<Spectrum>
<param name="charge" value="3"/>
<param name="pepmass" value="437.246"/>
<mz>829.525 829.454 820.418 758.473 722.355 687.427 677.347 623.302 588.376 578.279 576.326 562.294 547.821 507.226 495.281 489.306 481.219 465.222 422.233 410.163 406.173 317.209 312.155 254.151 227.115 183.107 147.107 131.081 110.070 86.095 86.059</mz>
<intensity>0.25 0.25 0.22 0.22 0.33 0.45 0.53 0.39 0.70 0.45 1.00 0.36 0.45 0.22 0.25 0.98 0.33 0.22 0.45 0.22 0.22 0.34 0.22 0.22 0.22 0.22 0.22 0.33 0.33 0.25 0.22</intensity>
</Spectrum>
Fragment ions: 489.31 [y5] | 588.38 [y6 +V] | 687.43 [y7 +V] | 758.47 [y8 +A] | 829.53 [y9 +A] | 547.82 [y12^2 +GAH] | 576.33 [y13^2 +G] | 481.22 [b5] | 722.36 [b8 +AAV] | 131.08 [a1] | 110.07 [immonium H]
Best hit: (+57.02)-TGGAHAAVVTAVAK
Reliability: moderate
Alternatives: TGGAH(+57.02)AAVVTAVAK [very weak]
Precursor neutral mass: 1308.716 Da

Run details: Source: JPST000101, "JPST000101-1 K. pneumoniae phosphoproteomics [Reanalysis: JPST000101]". The sample derives from Klebsiella pneumoniae. Sample conditions: extract: phosphopeptide enrichment. Peptides were produced with trypsin as the protease. Analysis was carried out on TripleTOF 5600.